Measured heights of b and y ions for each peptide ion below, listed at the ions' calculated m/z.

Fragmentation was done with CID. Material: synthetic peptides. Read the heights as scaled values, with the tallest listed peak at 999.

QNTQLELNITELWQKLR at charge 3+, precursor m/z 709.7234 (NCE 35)
243.109 ... 20 <b2+>
288.203 ... 30 <y2+>
344.156 ... 20 <b3+>
365.722 ... 20 <y5++>
416.298 ... 40 <y3+>
422.264 ... 50 <y6++>
486.785 ... 10 <y7++>
537.309 ... 90 <y8++>
544.357 ... 80 <y4+>
585.299 ... 20 <b5+>
593.851 ... 40 <y9++>
650.872 ... 190 <y10++>
730.436 ... 140 <y5+>
771.936 ... 939 <y12++>
828.478 ... 999 <y13++>
843.520 ... 80 <y6+>
892.507 ... 260 <y14++>
941.469 ... 10 <b8+>
943.031 ... 509 <y15++>
972.562 ... 70 <y7+>
1000.052 ... 50 <y16++>
1073.610 ... 110 <y8+>
1186.694 ... 10 <y9+>

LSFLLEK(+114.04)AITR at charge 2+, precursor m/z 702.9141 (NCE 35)
276.167 ... 440 <y2+>
348.192 ... 220 <b3+>
351.716 ... 20 <y5++>
389.251 ... 360 <y3+>
416.238 ... 60 <y6++>
460.288 ... 539 <y4+>
461.276 ... 519 <b4+>
472.780 ... 130 <y7++>
473.274 ... 50 <b7++>
508.792 ... 30 <b8++>
529.322 ... 180 <y8++>
565.334 ... 20 <b9++>
574.360 ... 230 <b5+>
602.856 ... 569 <y9++>
615.858 ... 60 <b10++>
646.372 ... 400 <y10++>
831.468 ... 999 <y6+>
944.552 ... 719 <y7+>
945.540 ... 519 <b7+>
1016.578 ... 230 <b8+>
1057.636 ... 180 <y8+>
1129.662 ... 430 <b9+>
1204.705 ... 30 <y9+>
1230.709 ... 170 <b10+>

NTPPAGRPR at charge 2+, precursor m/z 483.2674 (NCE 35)
216.098 ... 10 <b2+>
272.172 ... 30 <y2+>
327.196 ... 50 <y6++>
375.722 ... 999 <y7++>
396.212 ... 20 <b8++>
426.246 ... 60 <y8++>
556.331 ... 10 <y5+>
653.384 ... 80 <y6+>
694.363 ... 20 <b7+>
750.437 ... 90 <y7+>

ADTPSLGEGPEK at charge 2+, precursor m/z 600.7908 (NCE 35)
288.119 ... 121 <b3+>
373.208 ... 34 <y3+>
430.230 ... 121 <y4+>
457.235 ... 999 <y9++>
472.204 ... 34 <b5+>
507.759 ... 810 <y10++>
559.272 ... 52 <y5+>
565.272 ... 34 <y11++>
585.288 ... 155 <b6+>
616.294 ... 413 <y6+>
729.378 ... 86 <y7+>
771.352 ... 69 <b8+>
816.410 ... 69 <y8+>
913.463 ... 551 <y9+>
1014.510 ... 52 <y10+>
1054.469 ... 34 <b11+>

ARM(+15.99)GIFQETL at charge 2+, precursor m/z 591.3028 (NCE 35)
228.146 ... 30 <b2+>
233.150 ... 130 <y2+>
362.192 ... 50 <y3+>
375.181 ... 20 <b3+>
410.710 ... 40 <b7++>
432.202 ... 20 <b4+>
475.232 ... 140 <b8++>
490.251 ... 80 <y4+>
525.755 ... 999 <b9++>
545.286 ... 330 <b5+>
637.319 ... 150 <y5+>
692.355 ... 210 <b6+>
820.413 ... 240 <b7+>
949.456 ... 290 <b8+>
954.460 ... 40 <y8+>
1050.504 ... 20 <b9+>

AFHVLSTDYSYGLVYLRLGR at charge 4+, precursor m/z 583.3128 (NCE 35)
251.166 ... 20 <y4++>
356.172 ... 10 <b3+>
389.240 ... 40 <y6++>
403.908 ... 110 <y10+++>
432.919 ... 90 <y11+++>
436.219 ... 130 <b8++>
438.774 ... 80 <y7++>
455.240 ... 10 <b4+>
487.273 ... 210 <y12+++>
495.316 ... 130 <y8++>
517.751 ... 170 <b9++>
523.827 ... 999 <y9++>
525.616 ... 50 <y13+++>
559.298 ... 40 <y14+++>
561.267 ... 190 <b10++>
568.324 ... 70 <b5+>
605.359 ... 350 <y10++>
626.004 ... 10 <y16+++>
642.798 ... 90 <b11++>
648.875 ... 699 <y11++>
655.356 ... 20 <b6+>
662.676 ... 20 <b17+++>
671.309 ... 30 <b12++>
719.377 ... 20 <b19+++>
730.406 ... 260 <y12++>
756.404 ... 20 <b7+>
777.473 ... 20 <y6+>
787.920 ... 90 <y13++>
871.431 ... 100 <b8+>
1034.494 ... 30 <b9+>
1121.526 ... 20 <b10+>

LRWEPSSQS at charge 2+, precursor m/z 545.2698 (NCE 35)
234.108 ... 40 <y2+>
270.192 ... 40 <b2+>
321.140 ... 30 <y3+>
385.203 ... 20 <b6++>
408.173 ... 20 <y4+>
428.719 ... 40 <b7++>
456.272 ... 30 <b3+>
492.749 ... 999 <b8++>
505.225 ... 509 <y5+>
585.314 ... 599 <b4+>
634.268 ... 20 <y6+>
682.367 ... 30 <b5+>
769.399 ... 120 <b6+>
820.347 ... 40 <y7+>
856.431 ... 110 <b7+>
984.490 ... 20 <b8+>

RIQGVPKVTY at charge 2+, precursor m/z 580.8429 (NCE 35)
182.081 ... 30 <y1+>
283.129 ... 140 <y2+>
326.200 ... 10 <b6++>
353.710 ... 10 <y6++>
382.197 ... 100 <y3+>
390.248 ... 10 <b7++>
398.251 ... 60 <b3+>
439.782 ... 619 <b8++>
455.272 ... 30 <b4+>
490.306 ... 270 <b9++>
510.292 ... 10 <y4+>
554.341 ... 999 <b5+>
607.345 ... 250 <y5+>
651.394 ... 10 <b6+>
763.435 ... 10 <y7+>
779.489 ... 310 <b7+>
878.557 ... 250 <b8+>